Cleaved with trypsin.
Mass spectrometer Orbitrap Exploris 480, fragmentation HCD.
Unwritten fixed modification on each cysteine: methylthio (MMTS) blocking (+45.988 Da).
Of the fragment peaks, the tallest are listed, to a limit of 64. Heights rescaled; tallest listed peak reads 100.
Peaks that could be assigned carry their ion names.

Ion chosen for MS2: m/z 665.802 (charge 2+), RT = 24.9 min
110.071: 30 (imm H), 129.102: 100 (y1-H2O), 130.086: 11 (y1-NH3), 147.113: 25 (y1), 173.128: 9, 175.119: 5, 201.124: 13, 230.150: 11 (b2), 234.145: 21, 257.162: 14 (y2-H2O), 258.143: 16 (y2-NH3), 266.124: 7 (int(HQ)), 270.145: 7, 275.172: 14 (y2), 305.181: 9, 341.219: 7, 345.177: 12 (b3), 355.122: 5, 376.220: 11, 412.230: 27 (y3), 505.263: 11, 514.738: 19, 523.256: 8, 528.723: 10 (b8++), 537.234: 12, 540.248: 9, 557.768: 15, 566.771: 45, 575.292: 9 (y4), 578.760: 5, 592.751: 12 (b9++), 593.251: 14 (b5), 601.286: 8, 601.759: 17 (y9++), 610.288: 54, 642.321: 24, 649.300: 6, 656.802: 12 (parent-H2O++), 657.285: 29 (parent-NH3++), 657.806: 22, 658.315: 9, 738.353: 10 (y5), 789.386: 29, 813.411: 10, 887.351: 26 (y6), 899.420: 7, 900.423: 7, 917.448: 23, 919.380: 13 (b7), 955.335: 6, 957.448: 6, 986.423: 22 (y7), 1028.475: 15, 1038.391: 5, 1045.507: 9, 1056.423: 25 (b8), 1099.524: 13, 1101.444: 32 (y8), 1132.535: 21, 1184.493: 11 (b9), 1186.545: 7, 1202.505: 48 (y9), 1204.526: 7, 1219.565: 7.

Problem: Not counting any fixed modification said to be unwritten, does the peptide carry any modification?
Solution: Modifications to report: none.

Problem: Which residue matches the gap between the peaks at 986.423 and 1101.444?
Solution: It works out to 115.021, which fits aspartate (D) (residue mass 115.027).

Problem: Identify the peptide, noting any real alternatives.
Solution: KTDVCYYHQK
ID confidence: firm, 99%